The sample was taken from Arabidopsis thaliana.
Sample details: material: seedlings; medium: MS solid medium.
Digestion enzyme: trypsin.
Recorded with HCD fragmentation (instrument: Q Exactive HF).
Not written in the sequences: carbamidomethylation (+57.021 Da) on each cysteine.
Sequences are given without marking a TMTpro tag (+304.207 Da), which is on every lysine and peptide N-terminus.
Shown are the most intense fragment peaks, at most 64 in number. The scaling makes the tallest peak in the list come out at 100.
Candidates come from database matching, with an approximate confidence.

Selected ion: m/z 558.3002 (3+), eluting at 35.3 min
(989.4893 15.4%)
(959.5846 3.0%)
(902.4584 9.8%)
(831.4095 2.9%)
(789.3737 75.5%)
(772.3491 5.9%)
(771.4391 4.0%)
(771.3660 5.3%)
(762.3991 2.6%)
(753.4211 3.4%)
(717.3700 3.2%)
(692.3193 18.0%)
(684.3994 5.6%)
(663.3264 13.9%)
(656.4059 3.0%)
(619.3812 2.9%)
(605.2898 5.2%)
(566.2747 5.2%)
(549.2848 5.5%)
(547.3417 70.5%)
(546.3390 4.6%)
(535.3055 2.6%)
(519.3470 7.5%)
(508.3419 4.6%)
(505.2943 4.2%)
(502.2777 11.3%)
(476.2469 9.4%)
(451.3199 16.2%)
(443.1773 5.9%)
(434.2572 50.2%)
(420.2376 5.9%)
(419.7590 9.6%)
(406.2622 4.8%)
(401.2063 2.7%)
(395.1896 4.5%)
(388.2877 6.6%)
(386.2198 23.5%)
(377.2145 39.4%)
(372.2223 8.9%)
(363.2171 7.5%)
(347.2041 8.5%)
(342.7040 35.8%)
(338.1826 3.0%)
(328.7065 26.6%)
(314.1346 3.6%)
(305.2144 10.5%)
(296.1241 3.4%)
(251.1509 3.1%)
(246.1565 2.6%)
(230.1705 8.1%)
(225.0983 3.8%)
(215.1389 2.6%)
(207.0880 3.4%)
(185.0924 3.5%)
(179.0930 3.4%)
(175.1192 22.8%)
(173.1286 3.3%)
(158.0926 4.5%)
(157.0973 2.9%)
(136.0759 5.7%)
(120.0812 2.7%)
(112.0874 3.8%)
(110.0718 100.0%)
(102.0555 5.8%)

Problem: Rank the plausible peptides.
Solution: ELHSLPSEETAR, confident, 99%

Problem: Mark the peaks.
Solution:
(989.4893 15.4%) [y9]
(959.5846 3.0%) [n/a]
(902.4584 9.8%) [y8]
(831.4095 2.9%) [n/a]
(789.3737 75.5%) [y7]
(772.3491 5.9%) [y7-NH3]
(771.4391 4.0%) [b4]
(771.3660 5.3%) [y7-H2O]
(762.3991 2.6%) [n/a]
(753.4211 3.4%) [b4-H2O]
(717.3700 3.2%) [n/a]
(692.3193 18.0%) [y6]
(684.3994 5.6%) [b3]
(663.3264 13.9%) [n/a]
(656.4059 3.0%) [a3]
(619.3812 2.9%) [n/a]
(605.2898 5.2%) [y5]
(566.2747 5.2%) [n/a]
(549.2848 5.5%) [n/a]
(547.3417 70.5%) [b2]
(546.3390 4.6%) [n/a]
(535.3055 2.6%) [n/a]
(519.3470 7.5%) [a2]
(508.3419 4.6%) [n/a]
(505.2943 4.2%) [n/a]
(502.2777 11.3%) [n/a]
(476.2469 9.4%) [y4]
(451.3199 16.2%) [n/a]
(443.1773 5.9%) [internal PSEE]
(434.2572 50.2%) [b1]
(420.2376 5.9%) [n/a]
(419.7590 9.6%) [n/a]
(406.2622 4.8%) [a1]
(401.2063 2.7%) [n/a]
(395.1896 4.5%) [y7(2+)]
(388.2877 6.6%) [n/a]
(386.2198 23.5%) [b4(2+)]
(377.2145 39.4%) [b4-H2O(2+)]
(372.2223 8.9%) [n/a]
(363.2171 7.5%) [n/a]
(347.2041 8.5%) [y3]
(342.7040 35.8%) [b3(2+)]
(338.1826 3.0%) [internal LHS]
(328.7065 26.6%) [n/a]
(314.1346 3.6%) [internal PSE]
(305.2144 10.5%) [cleaved tag]
(296.1241 3.4%) [internal PSE-H2O]
(251.1509 3.1%) [internal LH]
(246.1565 2.6%) [y2]
(230.1705 8.1%) [n/a]
(225.0983 3.8%) [internal HS]
(215.1389 2.6%) [n/a]
(207.0880 3.4%) [internal HS-H2O]
(185.0924 3.5%) [internal PS]
(179.0930 3.4%) [n/a]
(175.1192 22.8%) [y1]
(173.1286 3.3%) [n/a]
(158.0926 4.5%) [y1-NH3]
(157.0973 2.9%) [internal PS-CO]
(136.0759 5.7%) [n/a]
(120.0812 2.7%) [n/a]
(112.0874 3.8%) [R-NH3 immonium]
(110.0718 100.0%) [H immonium]
(102.0555 5.8%) [E immonium]

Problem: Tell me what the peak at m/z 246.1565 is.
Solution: mz=246.1565; ion=y2; description=the last 2 residues (AR), charge 1+

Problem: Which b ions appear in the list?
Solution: b1, b2, b3 and b4.

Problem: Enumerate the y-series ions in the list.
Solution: y1, y2, y3, y4, y5, y6, y7, y8 and y9.

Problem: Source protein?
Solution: COP1-interacting protein 7 (CIP7, O80386), residues 924 to 935 (shared; other genes: 3).